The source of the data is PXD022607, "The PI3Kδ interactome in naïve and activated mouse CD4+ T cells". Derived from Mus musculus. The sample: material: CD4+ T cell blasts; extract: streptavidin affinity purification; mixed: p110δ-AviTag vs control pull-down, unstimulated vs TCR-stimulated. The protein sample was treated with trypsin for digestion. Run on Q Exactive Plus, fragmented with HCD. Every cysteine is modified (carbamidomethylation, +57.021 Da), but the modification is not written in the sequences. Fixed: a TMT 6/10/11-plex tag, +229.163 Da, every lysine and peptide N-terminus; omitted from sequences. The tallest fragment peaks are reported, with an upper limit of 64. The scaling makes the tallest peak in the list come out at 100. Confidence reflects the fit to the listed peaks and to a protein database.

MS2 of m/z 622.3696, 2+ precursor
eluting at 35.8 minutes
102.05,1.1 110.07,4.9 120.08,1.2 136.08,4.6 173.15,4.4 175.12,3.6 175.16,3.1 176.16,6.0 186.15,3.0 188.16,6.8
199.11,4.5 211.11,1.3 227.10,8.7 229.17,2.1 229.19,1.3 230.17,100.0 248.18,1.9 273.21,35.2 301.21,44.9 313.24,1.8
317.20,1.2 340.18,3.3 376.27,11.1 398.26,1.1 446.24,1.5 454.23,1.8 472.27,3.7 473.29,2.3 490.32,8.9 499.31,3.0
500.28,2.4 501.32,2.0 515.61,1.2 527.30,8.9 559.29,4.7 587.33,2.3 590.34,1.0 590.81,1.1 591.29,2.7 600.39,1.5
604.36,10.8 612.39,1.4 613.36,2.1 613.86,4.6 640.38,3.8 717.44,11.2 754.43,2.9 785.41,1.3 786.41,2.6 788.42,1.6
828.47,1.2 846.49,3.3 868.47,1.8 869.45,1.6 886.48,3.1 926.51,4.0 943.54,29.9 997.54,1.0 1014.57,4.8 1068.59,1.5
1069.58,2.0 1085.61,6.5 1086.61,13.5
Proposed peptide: APELNNK, 0.99
Modified residues: only the fixed ones
Molecular formula: C49[13C]8H96N12[15N]2O16
Error: -7.3 ppm
Share of listed intensity explained: 75%
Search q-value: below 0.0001
From protein: Interferon-induced very large GTPase 1 (Gvin1, Q80SU7)
Position in protein: 1554-1560
Species: Mus musculus
Order not fixed by the main ion series: none
Fragment matches: 230.17 [intact tag], 301.21 [b1+], 273.21 [a1+], 943.54 [y6+], 717.44 [y4+], 376.27 [y1+], 604.36 [y3+], 490.32 [y2+], 527.30 [b3+], 227.10 [int(PE)], 613.86 [p-NH3++], 199.11 [int(PE-CO)], 926.51 [y6-NH3+], 640.38 [b4+], 472.27 [y6++], 340.18 [int(PEL)], 846.49 [y5+], 499.31 [a3+], 754.43 [b5+], 587.33 [y3-NH3+], 473.29 [y2-NH3+], 613.36 [p-H2O++], 868.47 [b6+], 454.23 [int(PELN)], 612.39 [a4+], 828.47 [y5-H2O+], 398.26 [b2+], 102.05 [imm(E)]